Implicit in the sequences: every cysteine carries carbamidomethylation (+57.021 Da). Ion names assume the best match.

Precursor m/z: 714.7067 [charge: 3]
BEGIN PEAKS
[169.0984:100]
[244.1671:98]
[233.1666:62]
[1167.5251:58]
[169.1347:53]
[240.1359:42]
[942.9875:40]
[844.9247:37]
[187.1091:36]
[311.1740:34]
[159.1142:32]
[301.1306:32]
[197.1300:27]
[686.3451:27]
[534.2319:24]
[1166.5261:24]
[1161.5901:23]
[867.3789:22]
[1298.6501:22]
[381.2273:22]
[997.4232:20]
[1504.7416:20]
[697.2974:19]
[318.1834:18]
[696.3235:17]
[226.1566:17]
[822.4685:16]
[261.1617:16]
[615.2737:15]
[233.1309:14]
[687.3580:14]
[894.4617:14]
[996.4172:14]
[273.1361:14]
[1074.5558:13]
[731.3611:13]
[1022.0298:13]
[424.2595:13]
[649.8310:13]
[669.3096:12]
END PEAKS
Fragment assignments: b2-18 (169.10), y2 (244.17), int. PV-28 (169.13), b3-18 (240.14), y16^2 (942.99), y14^2 (844.92), b2 (187.11), int. PVN (311.17), a2 (159.11), int. YH (301.13), int. PV (197.13), y10 (1161.59), y11 (1298.65), y3 (381.23), y2-18 (226.16), y7 (822.47), y15^2 (894.46), int. YH-28 (273.14), y9 (1074.56), y12^2 (731.36), y18^2 (1022.03), int. PVNL (424.26), y11^2 (649.83)
Best match: VSAPVNLYHSHDAWLAHPK
Certainty: near certain
Formula: C99H144N28O26
Monoisotopic mass: 2141.0807 Da
Precursor error: +8.2 ppm
Explained intensity: 65%
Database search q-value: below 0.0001
Protein match: Egg-specific protein (693022, Q17219)
Protein's organism: Bombyx mori
Measured neutral mass: 2141.098 Da

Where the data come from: Sample: Bombyx mori. The sample: material: whole animal; time: egg, freshly laid (white); stage: egg. Proteins were subjected to digestion with trypsin. Spectra were recorded on Orbitrap Exploris 480 using HCD fragmentation.